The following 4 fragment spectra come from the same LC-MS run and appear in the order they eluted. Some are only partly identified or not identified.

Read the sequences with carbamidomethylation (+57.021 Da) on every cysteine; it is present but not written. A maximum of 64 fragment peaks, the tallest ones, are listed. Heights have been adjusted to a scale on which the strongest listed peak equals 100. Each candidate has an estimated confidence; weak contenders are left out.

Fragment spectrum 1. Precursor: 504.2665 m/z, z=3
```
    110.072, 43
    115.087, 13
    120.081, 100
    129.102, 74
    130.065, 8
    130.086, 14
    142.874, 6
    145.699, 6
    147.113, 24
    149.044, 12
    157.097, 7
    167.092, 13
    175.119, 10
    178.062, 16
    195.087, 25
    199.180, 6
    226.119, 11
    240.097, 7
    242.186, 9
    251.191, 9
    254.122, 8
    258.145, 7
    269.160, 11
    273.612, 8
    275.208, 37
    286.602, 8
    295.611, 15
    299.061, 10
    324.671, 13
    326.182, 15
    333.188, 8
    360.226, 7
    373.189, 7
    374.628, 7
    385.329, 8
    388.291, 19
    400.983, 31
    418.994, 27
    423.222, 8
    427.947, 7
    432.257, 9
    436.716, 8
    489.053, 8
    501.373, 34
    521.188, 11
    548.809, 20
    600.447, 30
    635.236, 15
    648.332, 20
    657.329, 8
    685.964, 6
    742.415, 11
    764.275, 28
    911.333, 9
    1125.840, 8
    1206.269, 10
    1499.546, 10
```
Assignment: TE[Methyl]M[Oxidation]ENEFVLIKK [0.40]; or TEM[Oxidation]E[Methyl]NEFVLIKK [0.40]; or TEM[Oxidation]ENE[Methyl]FVLIKK [0.10]
The site of the modification is ambiguous.
Protein match: Keratin, type II cytoskeletal 8 (KRT8, P05787); Taxon: Homo sapiens
Fragment ions for the first candidate:
```
    110.072, 43 ?
    115.087, 13 ?
    120.081, 100 imm. F
    129.102, 74 y1-H2O
    130.065, 8 ?
    130.086, 14 y1-NH3
    142.874, 6 ?
    145.699, 6 ?
    147.113, 24 y1
    149.044, 12 ?
    157.097, 7 ?
    167.092, 13 ?
    175.119, 10 ?
    178.062, 16 ?
    195.087, 25 ?
    199.180, 6 ?
    226.119, 11 ?
    240.097, 7 ?
    242.186, 9 ?
    251.191, 9 y4++
    254.122, 8 ?
    258.145, 7 ?
    269.160, 11 ?
    273.612, 8 ?
    275.208, 37 y2
    286.602, 8 ?
    295.611, 15 ?
    299.061, 10 ?
    324.671, 13 ?
    326.182, 15 ?
    333.188, 8 ?
    360.226, 7 int FVL
    373.189, 7 ?
    374.628, 7 ?
    385.329, 8 ?
    388.291, 19 y3
    400.983, 31 ?
    418.994, 27 ?
    423.222, 8 ?
    427.947, 7 ?
    432.257, 9 ?
    436.716, 8 ?
    489.053, 8 ?
    501.373, 34 y4
    521.188, 11 b4
    548.809, 20 ?
    600.447, 30 y5
    635.236, 15 b5
    648.332, 20 ?
    657.329, 8 ?
    685.964, 6 ?
    742.415, 11 ?
    764.275, 28 b6
    911.333, 9 b7
    1125.840, 8 ?
    1206.269, 10 ?
    1499.546, 10 ?
```

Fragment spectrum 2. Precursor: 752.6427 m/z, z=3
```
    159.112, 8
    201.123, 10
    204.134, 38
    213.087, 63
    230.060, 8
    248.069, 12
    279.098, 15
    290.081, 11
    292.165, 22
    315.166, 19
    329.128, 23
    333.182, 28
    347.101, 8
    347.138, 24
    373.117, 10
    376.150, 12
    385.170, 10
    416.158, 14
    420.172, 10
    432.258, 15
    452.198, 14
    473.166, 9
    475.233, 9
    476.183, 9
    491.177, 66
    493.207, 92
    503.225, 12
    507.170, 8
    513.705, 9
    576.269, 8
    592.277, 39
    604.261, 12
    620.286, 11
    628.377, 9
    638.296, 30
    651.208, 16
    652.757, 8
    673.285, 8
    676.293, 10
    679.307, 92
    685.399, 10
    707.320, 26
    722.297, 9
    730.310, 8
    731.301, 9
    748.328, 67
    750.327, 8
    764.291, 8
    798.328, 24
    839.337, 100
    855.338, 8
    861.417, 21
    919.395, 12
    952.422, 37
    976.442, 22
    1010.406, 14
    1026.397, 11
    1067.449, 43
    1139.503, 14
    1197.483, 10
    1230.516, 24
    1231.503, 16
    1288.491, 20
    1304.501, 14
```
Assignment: HVSVCRN[Deamidated]CECLSCIDCGK picked at isotope +1 [0.25]; or something unlisted [0.75]
Fragment ions:
```
    159.112, 8 ?
    201.123, 10 ?
    204.134, 38 y2
    213.087, 63 ?
    230.060, 8 ?
    248.069, 12 ?
    279.098, 15 ?
    290.081, 11 ?
    292.165, 22 ?
    315.166, 19 ?
    329.128, 23 ?
    333.182, 28 ?
    347.101, 8 ?
    347.138, 24 y3-NH3
    373.117, 10 ?
    376.150, 12 ?
    385.170, 10 ?
    416.158, 14 ?
    420.172, 10 y7++
    432.258, 15 ?
    452.198, 14 ?
    473.166, 9 ?
    475.233, 9 ?
    476.183, 9 ?
    491.177, 66 ?
    493.207, 92 ?
    503.225, 12 ?
    507.170, 8 ?
    513.705, 9 ?
    576.269, 8 ?
    592.277, 39 y5
    604.261, 12 ?
    620.286, 11 ?
    628.377, 9 ?
    638.296, 30 ?
    651.208, 16 ?
    652.757, 8 ?
    673.285, 8 ?
    676.293, 10 ?
    679.307, 92 ?
    685.399, 10 ?
    707.320, 26 ?
    722.297, 9 ?
    730.310, 8 ?
    731.301, 9 ?
    748.328, 67 ?
    750.327, 8 ?
    764.291, 8 ?
    798.328, 24 ?
    839.337, 100 y7
    855.338, 8 ?
    861.417, 21 ?
    919.395, 12 ?
    952.422, 37 y8
    976.442, 22 ?
    1010.406, 14 ?
    1026.397, 11 b16++
    1067.449, 43 ?
    1139.503, 14 ?
    1197.483, 10 ?
    1230.516, 24 ?
    1231.503, 16 ?
    1288.491, 20 ?
    1304.501, 14 ?
```

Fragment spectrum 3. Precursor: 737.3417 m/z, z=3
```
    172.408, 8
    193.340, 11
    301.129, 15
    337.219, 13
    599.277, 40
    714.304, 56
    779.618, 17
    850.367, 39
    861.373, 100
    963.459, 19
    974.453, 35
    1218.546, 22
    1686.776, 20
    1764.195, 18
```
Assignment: YHYN[Deamidated]GTLLDGTLFDSSYSR [0.90]
PTMs: deamidation on N4; Error: +3.1 ppm; Explained intensity: 79%; Protein match: Peptidyl-prolyl cis-trans isomerase FKBP9 (FKBP9, O95302); Taxon: Homo sapiens
Fragment ions:
```
    172.408, 8 ?
    193.340, 11 ?
    301.129, 15 b2
    337.219, 13 ?
    599.277, 40 y5
    714.304, 56 y6
    779.618, 17 ?
    850.367, 39 b7
    861.373, 100 y7
    963.459, 19 b8
    974.453, 35 y8
    1218.546, 22 b11-H2O
    1686.776, 20 ?
    1764.195, 18 ?
```

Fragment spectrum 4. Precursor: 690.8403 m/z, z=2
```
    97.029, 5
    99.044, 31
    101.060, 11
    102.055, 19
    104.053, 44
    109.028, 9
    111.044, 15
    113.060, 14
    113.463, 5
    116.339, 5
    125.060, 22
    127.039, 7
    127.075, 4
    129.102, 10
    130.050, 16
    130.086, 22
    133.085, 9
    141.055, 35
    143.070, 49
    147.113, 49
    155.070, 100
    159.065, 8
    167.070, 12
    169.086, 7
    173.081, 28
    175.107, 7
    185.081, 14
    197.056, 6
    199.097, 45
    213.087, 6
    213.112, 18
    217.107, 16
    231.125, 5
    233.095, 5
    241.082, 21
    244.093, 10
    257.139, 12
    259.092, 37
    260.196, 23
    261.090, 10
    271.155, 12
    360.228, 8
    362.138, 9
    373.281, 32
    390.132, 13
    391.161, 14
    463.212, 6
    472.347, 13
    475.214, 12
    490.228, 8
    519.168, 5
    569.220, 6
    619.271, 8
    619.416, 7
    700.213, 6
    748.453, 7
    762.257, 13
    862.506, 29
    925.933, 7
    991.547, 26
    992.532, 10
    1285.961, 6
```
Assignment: [Formyl]-TEMENEFVLIK [0.90]
PTMs: formylation on the N-terminus; Error: +1.3 ppm; Explained intensity: 42%; Protein match: Keratin, type II cytoskeletal 8 (KRT8, P05787); Taxon: Homo sapiens
Fragment ions:
```
    97.029, 5 ?
    99.044, 31 ?
    101.060, 11 ?
    102.055, 19 a1
    104.053, 44 imm. M
    109.028, 9 ?
    111.044, 15 ?
    113.060, 14 ?
    113.463, 5 ?
    116.339, 5 ?
    125.060, 22 ?
    127.039, 7 ?
    127.075, 4 ?
    129.102, 10 y1-H2O
    130.050, 16 b1
    130.086, 22 y1-NH3
    133.085, 9 ?
    141.055, 35 ?
    143.070, 49 ?
    147.113, 49 y1
    155.070, 100 ?
    159.065, 8 ?
    167.070, 12 ?
    169.086, 7 ?
    173.081, 28 ?
    175.107, 7 ?
    185.081, 14 ?
    197.056, 6 ?
    199.097, 45 ?
    213.087, 6 ?
    213.112, 18 ?
    217.107, 16 ?
    231.125, 5 ?
    233.095, 5 ?
    241.082, 21 b2-H2O
    244.093, 10 ?
    257.139, 12 ?
    259.092, 37 b2
    260.196, 23 y2
    261.090, 10 ?
    271.155, 12 ?
    360.228, 8 int FVL
    362.138, 9 a3
    373.281, 32 y3
    390.132, 13 b3
    391.161, 14 int NEF
    463.212, 6 ?
    472.347, 13 y4
    475.214, 12 ?
    490.228, 8 int NEFV
    519.168, 5 b4
    569.220, 6 ?
    619.271, 8 ?
    619.416, 7 y5
    700.213, 6 ?
    748.453, 7 y6
    762.257, 13 b6
    862.506, 29 y7
    925.933, 7 ?
    991.547, 26 y8
    992.532, 10 ?
    1285.961, 6 ?
```

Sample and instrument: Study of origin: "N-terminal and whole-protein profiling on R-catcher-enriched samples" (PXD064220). The sample was obtained from Homo sapiens. Experimental condition: material: cell line lysate, R-catcher-enriched proteins; treatment: R-catcher pull-down (N-terminal arginylation binder); extract: whole-protein tryptic digest, high-pH RPLC fractionated; fraction: high-pH fraction 10. The proteins were cleaved with trypsin. Mass spectrometer: Q Exactive. Fragmentation method: HCD.